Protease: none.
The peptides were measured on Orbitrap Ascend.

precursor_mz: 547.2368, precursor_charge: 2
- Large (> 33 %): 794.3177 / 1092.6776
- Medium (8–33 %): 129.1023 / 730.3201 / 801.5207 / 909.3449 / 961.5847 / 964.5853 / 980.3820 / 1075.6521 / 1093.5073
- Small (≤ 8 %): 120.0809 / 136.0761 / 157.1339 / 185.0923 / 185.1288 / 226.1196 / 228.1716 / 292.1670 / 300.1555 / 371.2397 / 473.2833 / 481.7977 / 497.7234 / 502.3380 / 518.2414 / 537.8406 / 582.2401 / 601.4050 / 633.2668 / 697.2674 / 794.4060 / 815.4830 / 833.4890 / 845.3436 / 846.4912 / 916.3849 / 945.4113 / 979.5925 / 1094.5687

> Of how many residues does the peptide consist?
9 amino acid residues.

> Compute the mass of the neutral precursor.
(m/z − 1.00728) × 2 = 1092.459 Da.

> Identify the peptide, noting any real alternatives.
IADPDEM(+15.99)RM (confidence 0.90); or IADPDEMRM(+15.99) (confidence 0.10)

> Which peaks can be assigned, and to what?
794.3177	y6
909.3449	y7
730.3201	y6-64
980.3820	y8
157.1339	a2
300.1555	b3
845.3436	y7-64
185.1288	b2
697.2674	y5
582.2401	y4
916.3849	y8-64
518.2414	y4-64
633.2668	y5-64

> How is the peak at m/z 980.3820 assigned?
Ion y8 is the peak at m/z 980.3820: the last 8 residues (ADPDEMRM), charge 1+.

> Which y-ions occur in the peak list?
y4, y5, y6, y7 and y8.